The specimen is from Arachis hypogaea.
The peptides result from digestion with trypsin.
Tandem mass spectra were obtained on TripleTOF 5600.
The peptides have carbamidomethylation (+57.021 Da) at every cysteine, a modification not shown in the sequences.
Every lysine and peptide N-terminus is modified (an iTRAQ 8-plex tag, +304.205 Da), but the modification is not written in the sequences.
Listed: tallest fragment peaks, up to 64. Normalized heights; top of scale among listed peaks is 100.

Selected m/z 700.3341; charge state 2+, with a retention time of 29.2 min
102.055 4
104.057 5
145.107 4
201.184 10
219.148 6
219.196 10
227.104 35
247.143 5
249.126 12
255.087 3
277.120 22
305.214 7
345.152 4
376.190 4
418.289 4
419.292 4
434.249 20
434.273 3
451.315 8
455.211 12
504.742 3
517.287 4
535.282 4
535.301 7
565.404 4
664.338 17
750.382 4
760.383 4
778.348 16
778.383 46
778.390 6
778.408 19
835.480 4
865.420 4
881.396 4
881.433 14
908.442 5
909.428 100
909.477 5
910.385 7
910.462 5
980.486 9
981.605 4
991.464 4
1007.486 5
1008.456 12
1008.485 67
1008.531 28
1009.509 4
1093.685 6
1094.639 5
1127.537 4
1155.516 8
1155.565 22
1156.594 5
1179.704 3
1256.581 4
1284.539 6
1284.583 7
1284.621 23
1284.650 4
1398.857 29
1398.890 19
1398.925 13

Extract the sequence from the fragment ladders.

The precursor at m/z 700.3341 with charge 2+ has a neutral mass of 1398.654 Da.

b series read N-terminus first; origin at a proton (1.007):
b1 434.249: +433.242 = E with the terminal +304.21
b2 535.301: +101.052 = T
b3 664.338: +129.037 = E
b4 778.390: +114.052 = N
b5 909.428: +131.038 = M
b6 1008.485: +99.057 = V
b7 1155.565: +147.080 = F
b8 1284.621: +129.056 = E
Spacing between the final b ion and MH+ minus water: 97.03 = P

This spectrum was matched to ETENMVFEP, which has a computed mass of 1398.664 Da.

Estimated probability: 99%
Fragment ions: imm(E) 102.055; internal-VF-CO 219.148; y2-H2O 227.104; internal-VF 247.143; internal-FE 277.120; cleaved tag 305.214; b1 434.249; b2-H2O 517.287; b2 535.301; b3 664.338; b4-H2O 760.383; b4 778.390; a5 881.433; b5 909.428; b6-NH3 991.464; b6 1008.485; b7 1155.565; b8 1284.621